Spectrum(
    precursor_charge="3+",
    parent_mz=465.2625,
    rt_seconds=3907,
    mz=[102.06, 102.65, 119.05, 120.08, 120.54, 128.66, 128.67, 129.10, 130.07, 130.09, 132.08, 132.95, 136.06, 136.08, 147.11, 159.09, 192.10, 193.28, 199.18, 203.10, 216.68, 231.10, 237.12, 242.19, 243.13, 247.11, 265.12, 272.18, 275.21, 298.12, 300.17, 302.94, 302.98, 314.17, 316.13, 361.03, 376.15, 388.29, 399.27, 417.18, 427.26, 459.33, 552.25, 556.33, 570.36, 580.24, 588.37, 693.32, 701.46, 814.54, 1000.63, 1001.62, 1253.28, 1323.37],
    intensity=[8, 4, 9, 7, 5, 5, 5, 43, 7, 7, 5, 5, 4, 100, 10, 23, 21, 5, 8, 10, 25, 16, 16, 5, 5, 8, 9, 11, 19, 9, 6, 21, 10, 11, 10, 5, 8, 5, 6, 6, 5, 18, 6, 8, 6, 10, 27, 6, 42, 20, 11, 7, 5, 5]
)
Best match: YTEWILEAIKK, probability 99%
Molecular formula: C67H104N14O18
Monoisotopic mass: 1392.7653 Da
Explained intensity: 74%
Backbone bonds with an ion: 9 of 10
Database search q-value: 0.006
Protein match: Histone acetyltransferase KAT6A (KAT6A, Q92794)
Organism: Homo sapiens
Observed mass: 1392.766 Da
Peptide ends: one end was not made by the enzyme
Order not shown by the fragments: Y1-T2
Labelled peaks: [(102.06, "E immonium"), (129.10, "y1-18"), (130.09, "y1-17"), (136.08, "Y immonium"), (147.11, "y1"), (159.09, "W immonium"), (203.10, "int(TE-28)"), (231.10, "int(TE)"), (237.12, "a2"), (242.19, "int(IK)"), (243.13, "int(LE)"), (247.11, "b2-18"), (265.12, "b2"), (272.18, "int(WI-28)"), (275.21, "y2"), (298.12, "int(EW-18)"), (300.17, "int(WI)"), (314.17, "int(LEA)"), (316.13, "int(EW)"), (376.15, "b3-18"), (388.29, "y3"), (399.27, "y7-17^2+"), (417.18, "int(TEW)"), (427.26, "int(ILEA)"), (459.33, "y4"), (556.33, "y9-18^2+"), (570.36, "y5-18"), (580.24, "b4"), (588.37, "y5"), (693.32, "b5"), (701.46, "y6"), (814.54, "y7"), (1000.63, "y8")]

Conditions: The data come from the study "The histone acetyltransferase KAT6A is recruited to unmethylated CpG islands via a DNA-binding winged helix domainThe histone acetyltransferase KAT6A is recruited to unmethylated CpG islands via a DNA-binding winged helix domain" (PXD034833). The sample material stems from Homo sapiens. Conditions of this sample: strain: HEK293; material: cells; extract: FLAG immunoprecipitation. The proteins had been digested by trypsin. The instrument was Q Exactive HF, and the fragmentation method was HCD.